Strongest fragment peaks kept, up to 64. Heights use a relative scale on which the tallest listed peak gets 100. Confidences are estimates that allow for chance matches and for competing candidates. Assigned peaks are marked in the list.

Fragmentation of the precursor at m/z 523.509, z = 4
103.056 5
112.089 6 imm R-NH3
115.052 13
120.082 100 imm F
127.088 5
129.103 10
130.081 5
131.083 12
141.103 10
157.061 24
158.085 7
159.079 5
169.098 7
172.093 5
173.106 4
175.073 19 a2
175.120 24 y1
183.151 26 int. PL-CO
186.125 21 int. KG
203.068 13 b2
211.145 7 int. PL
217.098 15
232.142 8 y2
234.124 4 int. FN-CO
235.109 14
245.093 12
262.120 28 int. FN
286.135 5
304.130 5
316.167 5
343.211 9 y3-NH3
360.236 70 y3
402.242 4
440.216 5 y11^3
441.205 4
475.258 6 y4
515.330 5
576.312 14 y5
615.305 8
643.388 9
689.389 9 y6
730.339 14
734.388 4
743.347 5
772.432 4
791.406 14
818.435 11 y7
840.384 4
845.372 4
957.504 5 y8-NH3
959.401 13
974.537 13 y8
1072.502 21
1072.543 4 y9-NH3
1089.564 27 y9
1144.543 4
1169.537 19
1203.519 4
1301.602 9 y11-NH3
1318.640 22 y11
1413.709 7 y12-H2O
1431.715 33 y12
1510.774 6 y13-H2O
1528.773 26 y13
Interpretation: SDFNVPLNDDREITDKGR
Reliability: very high
Mods: none | Elemental formula: C87H139N27O33 | Calculated mass: 2090.0029 Da | Explained intensity: 63% | Bonds covered: 13 of 17 | Observed mass: 2090.007 Da

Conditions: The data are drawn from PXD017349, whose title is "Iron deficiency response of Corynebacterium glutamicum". Sample: Corynebacterium glutamicum ATCC 13032. Recorded for this sample: strain: ATCC 13032; genotype: wild type; material: cells; medium: glucose minimal medium; time: late exponential phase; treatment: regular iron; dose: 36 µM iron. Protease used: trypsin. For these measurements the instrument was TripleTOF 6600.